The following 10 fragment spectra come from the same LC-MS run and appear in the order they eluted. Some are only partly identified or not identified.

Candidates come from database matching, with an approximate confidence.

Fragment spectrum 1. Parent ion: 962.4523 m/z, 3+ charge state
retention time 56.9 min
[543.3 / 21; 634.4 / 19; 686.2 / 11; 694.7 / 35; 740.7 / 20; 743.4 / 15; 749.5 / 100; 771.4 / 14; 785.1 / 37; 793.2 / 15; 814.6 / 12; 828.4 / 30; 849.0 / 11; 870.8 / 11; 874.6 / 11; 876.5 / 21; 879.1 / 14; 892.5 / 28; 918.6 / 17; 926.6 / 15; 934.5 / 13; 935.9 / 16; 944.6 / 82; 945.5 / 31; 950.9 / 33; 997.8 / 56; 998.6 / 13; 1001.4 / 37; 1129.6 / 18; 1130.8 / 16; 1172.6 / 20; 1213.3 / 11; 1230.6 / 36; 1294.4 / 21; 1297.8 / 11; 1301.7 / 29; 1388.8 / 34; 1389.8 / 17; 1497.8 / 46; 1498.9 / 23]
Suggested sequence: EEPAK[+8.0142]EEAPAEQAPVATQTEEVDENR[+10.0083] [0.90]
Chemical formula: C106[13C]12H187N27[15N]6O50
Calculated mass: 2884.3329 Da
Intensity explained: 69%
Bonds covered: 13 of 25
From protein: Dihydrolipoyllysine-residue acetyltransferase component of pyruvate dehydrogenase complex (pdhC, Q59821)
Location: 97-122
Order taken from the database: P3-A8, P9-E11, T19-E20, E21-V22, D23-E24, N25-R26
Identified fragments: y13++ = 749.5, y18++ = 997.8, y13 = 1497.8, y8 = 1001.4, y14++ = 785.1, y10 = 1230.6, b13++ = 694.7, b13 = 1388.8, b16++ = 828.4, y11 = 1301.7, b8 = 892.5, y13 13C = 1498.9, y4 = 543.3, b24++ = 1294.4, y24+++ = 876.5, y13-H2O++ = 740.7, y9 = 1129.6, b13 13C = 1389.8, y9 13C = 1130.8, b14++ = 743.4, b15++ = 793.2, b17++ = 879.1, y6 = 771.4, y15++ = 849.0, b8-H2O = 874.6

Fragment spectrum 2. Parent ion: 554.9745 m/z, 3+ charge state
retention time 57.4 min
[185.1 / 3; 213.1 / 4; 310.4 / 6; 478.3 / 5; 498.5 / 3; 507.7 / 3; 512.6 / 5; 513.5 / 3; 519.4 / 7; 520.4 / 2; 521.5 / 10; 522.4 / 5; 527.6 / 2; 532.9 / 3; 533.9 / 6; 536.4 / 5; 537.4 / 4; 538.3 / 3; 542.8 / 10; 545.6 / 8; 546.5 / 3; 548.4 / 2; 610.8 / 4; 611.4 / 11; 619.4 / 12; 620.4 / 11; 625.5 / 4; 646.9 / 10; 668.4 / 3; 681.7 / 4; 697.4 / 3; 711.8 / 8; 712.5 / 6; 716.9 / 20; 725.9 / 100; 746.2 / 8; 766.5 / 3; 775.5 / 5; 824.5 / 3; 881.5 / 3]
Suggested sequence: IVGTAGGGMVAVTVTGHK[+8.0142] [0.90]
Chemical formula: C65[13C]6H123N19[15N]2O22S
Calculated mass: 1661.9014 Da
Intensity explained: 49%
Bonds covered: 5 of 17
From protein: Nucleoid-associated protein NWMN_0443 (NWMN_0443, A6QED3)
Location: 33-50
Order taken from the database: G6-K18
Identified fragments: y16++ = 725.9, y16-H2O++ = 716.9, y13++ = 611.4, y14++ = 646.9, y17++ = 775.5, b2 = 213.1, a2 = 185.1, y15++ = 697.4

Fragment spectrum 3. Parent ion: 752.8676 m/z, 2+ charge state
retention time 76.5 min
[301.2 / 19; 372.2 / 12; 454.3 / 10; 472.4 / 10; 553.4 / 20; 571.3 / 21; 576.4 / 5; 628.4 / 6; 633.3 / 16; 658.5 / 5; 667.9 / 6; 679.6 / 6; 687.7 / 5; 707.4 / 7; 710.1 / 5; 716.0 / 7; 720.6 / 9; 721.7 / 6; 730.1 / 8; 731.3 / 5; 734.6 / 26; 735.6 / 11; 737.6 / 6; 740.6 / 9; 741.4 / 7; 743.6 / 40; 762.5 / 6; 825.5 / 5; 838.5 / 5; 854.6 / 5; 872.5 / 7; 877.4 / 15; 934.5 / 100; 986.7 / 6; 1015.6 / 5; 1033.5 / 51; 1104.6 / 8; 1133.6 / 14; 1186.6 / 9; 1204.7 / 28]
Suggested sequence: no confident match

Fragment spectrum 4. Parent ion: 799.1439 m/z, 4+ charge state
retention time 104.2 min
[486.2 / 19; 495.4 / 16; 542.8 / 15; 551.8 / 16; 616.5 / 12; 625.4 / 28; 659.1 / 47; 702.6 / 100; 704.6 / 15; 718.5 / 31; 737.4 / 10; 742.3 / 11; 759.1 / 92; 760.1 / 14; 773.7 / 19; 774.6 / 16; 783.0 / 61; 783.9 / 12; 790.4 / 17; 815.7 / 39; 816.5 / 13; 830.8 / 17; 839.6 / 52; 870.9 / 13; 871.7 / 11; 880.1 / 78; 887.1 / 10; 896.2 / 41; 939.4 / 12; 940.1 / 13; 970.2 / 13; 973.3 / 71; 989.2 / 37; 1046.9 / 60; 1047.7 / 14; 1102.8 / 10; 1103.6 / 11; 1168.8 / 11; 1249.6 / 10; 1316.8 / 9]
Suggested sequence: NN[+0.9840]GGGHLNHSLFWELLSPNSEEKGTVVEK [0.70]; alternatively NNGGGHLN[+0.9840]HSLFWELLSPNSEEKGTVVEK [0.10]; alternatively N[+0.9840]NGGGHLNHSLFWELLSPNSEEKGTVVEK [0.05]
From protein: Superoxide dismutase [Mn/Fe] 1 (sodA, P0A0J1)
Location: 73-101
Identified fragments under the best match: y13++ = 702.6, y14++ = 759.1, y16++ = 880.1, y17++ = 973.3, b14++ = 783.0, y18++ = 1046.9, b15++ = 839.6, y12++ or b18+++ = 659.1, b16++ = 896.2, y15++ = 815.7, b10 or y27+++ = 989.2, b13++ = 718.5, b12++ = 625.4, b11++ = 551.8, b10++ = 495.4, y16-H2O++ = 870.9, y26+++ = 970.2, b17++ = 939.4, a8 = 737.4, b16-H2O++ = 887.1, b12 = 1249.6, y12 = 1316.8

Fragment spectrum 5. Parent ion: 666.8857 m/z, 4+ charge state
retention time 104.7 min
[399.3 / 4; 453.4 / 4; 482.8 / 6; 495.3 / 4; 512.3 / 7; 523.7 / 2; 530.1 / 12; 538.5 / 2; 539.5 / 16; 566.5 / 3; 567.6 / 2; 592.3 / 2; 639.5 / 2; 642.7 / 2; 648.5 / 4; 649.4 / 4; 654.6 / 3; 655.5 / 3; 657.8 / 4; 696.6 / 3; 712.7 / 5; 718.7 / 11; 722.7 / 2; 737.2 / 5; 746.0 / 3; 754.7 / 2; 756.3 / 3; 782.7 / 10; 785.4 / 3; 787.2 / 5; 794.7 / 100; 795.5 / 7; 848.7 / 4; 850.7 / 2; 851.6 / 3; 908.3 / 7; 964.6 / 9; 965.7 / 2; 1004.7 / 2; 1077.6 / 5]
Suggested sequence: [+57.0215]-VGNALPLQNIPVGTVVHNIELKPGK [0.35]
Identified fragments: y15++ = 794.7, b10++ = 539.5, y15+++ = 530.1, y20+++ = 718.7, b9 = 964.6, b5 = 512.3, y17++ = 908.3, b10 = 1077.6, b4 = 399.3, b5-NH3 = 495.3, y13++ = 696.6, y14++ = 746.0, b8 = 850.7, b9 13C = 965.7

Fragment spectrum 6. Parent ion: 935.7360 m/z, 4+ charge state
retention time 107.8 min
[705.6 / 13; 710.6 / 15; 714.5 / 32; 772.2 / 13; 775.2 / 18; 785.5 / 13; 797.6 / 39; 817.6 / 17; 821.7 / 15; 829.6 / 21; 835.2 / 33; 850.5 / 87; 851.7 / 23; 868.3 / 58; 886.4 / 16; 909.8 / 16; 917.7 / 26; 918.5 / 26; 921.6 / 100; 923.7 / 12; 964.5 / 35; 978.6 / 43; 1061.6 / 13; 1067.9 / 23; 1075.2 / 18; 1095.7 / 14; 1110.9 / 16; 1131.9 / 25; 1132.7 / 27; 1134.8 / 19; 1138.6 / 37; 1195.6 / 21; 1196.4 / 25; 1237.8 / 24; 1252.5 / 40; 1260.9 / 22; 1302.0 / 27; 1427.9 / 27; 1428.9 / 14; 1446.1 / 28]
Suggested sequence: DK[+8.0142]HPDADK[+8.0142]LSVLNVNVGNDTLQIVC[+57.0215]GAPNVEAGQK[+8.0142] [0.90]
Chemical formula: C139[13C]18H259N41[15N]6O55S
Calculated mass: 3738.9061 Da
Intensity explained: 65%
Bonds covered: 12 of 34
From protein: Uncharacterized protein (NWMN_1635, A0A0H3KDC8)
Location: 102-136
Order taken from the database: D1-K8, L9-V14, N15-T20, P28-V30, A32-K35
Identified fragments: y9 = 921.6, y8 = 850.5, b24+++ = 868.3, y10 = 978.6, b23++ = 1252.5, b22+++ = 797.6, y11 = 1138.6, b27+++ = 964.5, b23+++ = 835.2, b27++ = 1446.1, b24++ = 1302.0, b21++ = 1131.9, y12 = 1237.8, b30+++ = 1067.9, y8 13C = 851.7, b22++ = 1195.6, b20++ = 1075.2, b14++ = 775.2, b31+++ = 1110.9, b8 = 923.7

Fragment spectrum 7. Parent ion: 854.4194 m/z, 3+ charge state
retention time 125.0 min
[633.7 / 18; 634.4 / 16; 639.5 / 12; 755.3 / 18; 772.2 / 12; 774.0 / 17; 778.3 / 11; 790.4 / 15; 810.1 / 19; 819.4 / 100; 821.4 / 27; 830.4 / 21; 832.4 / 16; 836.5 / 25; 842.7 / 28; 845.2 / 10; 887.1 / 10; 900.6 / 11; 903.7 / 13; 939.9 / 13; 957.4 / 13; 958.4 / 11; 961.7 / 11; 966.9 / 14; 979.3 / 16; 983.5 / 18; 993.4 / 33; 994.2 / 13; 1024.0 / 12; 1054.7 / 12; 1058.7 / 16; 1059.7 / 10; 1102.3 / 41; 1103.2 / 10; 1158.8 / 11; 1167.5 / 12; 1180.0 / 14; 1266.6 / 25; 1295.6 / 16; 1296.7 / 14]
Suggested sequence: [+57.0215]-LRPSYFPFTEPSVEVDVSC[+57.0215]FK [0.30]
Identified fragments: b6 = 821.4, y11 = 1266.6, y11++ = 633.7, y6 = 755.3, y8 = 983.5, b10 = 1295.6, b13++ = 790.4, b10 13C = 1296.7, b18++ = 1054.7, b10-H2O++ = 639.5, b16++ = 961.7

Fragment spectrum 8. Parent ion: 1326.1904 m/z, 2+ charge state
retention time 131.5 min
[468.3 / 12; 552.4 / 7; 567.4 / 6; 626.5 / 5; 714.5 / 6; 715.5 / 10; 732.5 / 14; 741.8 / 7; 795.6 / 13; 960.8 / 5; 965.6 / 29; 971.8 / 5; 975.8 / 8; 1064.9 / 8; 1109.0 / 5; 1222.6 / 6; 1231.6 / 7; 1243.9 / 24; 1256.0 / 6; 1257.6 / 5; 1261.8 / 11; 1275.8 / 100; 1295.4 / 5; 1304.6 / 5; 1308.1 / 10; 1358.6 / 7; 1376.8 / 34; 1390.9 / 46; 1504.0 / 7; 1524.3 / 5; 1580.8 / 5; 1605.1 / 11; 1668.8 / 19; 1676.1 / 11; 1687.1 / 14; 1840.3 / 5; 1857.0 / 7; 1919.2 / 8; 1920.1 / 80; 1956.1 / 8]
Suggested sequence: AGALAANYPFATIDPNVGIVEVPDAR[+10.0083] [0.90]
Chemical formula: C113[13C]6H185N27[15N]4O37
Calculated mass: 2650.3630 Da
Intensity explained: 84%
Bonds covered: 12 of 25
From protein: Ribosome-binding ATPase YchF (ychF, A0A0H3K6X1)
Location: 25-50
Order taken from the database: A1-Y8, P9-F10, P15-N16, G18-I19, P23-R26
Identified fragments: y12 = 1275.8, y18 = 1920.1, y13 = 1390.9, b14 = 1376.8, y9 = 965.6, b13-H2O = 1243.9, b17-H2O = 1668.8, b8 = 732.5, b17 = 1687.1, y7 = 795.6, y4 = 468.3, y15 = 1605.1, b13 = 1261.8, y16 = 1676.1, b8-NH3 = 715.5, b20 = 1956.1, y10 = 1064.9, b7-NH3 = 552.4, b19 = 1857.0, y14 = 1504.0, b8-H2O = 714.5, y5 = 567.4, y18++ = 960.8, b19-NH3 = 1840.3, y12-H2O = 1257.6

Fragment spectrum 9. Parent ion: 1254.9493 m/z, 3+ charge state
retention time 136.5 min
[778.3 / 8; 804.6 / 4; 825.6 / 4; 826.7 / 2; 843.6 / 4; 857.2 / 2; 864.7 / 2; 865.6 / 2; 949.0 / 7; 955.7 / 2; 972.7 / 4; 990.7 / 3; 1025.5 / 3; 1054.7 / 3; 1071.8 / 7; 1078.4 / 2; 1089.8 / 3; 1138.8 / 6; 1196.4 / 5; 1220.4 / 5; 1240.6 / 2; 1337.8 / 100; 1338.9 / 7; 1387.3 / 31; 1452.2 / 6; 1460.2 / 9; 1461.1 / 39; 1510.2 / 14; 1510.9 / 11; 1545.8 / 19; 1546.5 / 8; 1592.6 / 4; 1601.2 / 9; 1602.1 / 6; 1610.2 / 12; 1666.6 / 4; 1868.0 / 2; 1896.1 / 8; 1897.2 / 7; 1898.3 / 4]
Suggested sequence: GSVTSIQAVFVPADDYTDPAPATAFAHLDATTN[+0.9840]LER [0.45]
Identified fragments: y25++ = 1337.8, y27++ = 1461.1, y26++ = 1387.3, y29++ = 1545.8, y28++ = 1510.2, y30++ = 1610.2, y30-NH3++ or y30-H2O++ = 1601.2, y18++ = 949.0, y21++ = 1138.8, y31++ = 1666.6, b9-H2O = 825.6, b9 = 843.6, b10 = 990.7, b11 = 1089.8, b9-H2O 13C = 826.7, b13-NH3 = 1240.6

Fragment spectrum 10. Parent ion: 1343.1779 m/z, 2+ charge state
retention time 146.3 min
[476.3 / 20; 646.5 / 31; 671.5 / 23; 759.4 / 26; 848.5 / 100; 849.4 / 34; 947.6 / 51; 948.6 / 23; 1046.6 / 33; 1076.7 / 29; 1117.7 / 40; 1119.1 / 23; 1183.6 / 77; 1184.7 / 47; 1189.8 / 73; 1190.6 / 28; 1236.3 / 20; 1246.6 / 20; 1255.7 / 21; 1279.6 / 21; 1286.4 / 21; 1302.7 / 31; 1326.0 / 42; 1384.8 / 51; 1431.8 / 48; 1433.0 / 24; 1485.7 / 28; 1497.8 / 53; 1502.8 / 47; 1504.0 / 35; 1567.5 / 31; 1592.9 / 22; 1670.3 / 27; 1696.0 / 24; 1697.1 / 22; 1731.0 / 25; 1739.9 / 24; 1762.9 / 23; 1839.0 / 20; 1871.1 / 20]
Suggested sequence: no confident match

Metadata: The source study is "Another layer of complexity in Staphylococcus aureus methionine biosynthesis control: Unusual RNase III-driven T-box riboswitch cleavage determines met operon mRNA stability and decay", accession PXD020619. The origin of the sample is Staphylococcus aureus subsp. aureus str. Newman. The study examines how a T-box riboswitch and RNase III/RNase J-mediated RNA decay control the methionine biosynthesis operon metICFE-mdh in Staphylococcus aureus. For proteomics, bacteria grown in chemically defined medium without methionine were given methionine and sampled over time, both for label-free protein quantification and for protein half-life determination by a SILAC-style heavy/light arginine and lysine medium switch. The peptides come from proteins digested with trypsin. For these spectra the fragmentation method was CID. Fragment tolerance: 0.5 m/z.